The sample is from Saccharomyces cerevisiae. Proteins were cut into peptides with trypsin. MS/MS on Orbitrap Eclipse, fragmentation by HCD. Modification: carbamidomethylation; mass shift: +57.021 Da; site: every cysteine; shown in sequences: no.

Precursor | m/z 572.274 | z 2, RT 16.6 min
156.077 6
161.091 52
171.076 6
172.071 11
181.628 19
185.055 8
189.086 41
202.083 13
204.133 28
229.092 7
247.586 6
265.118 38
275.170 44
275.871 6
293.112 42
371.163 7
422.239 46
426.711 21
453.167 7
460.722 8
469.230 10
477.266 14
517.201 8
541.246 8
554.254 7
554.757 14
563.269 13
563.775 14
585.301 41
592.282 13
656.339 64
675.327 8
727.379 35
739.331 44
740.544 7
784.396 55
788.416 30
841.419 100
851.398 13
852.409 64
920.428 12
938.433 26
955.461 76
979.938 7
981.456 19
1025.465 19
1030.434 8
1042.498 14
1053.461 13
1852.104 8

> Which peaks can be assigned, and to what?
y2 at 204.13 | y3 at 275.17 | y4 at 422.24 | y5 at 585.30 | y6 at 656.34 | y7 at 727.38 | y8 at 784.40 | y9 at 841.42 | y10 at 955.46 | y11 at 1042.50 | b2 at 189.09 | y10-NH3 at 938.43 | y11-NH3 at 1025.47 | b2-H2O at 171.08 | a2 at 161.09 | parent-H2O²⁺ at 563.27 | int NG at 172.07 | int SN at 202.08 | int NGG at 229.09 | parent-H2O²⁺+i at 563.78

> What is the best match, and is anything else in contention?
1) TSNGGAAYFAGK [firm, 99%]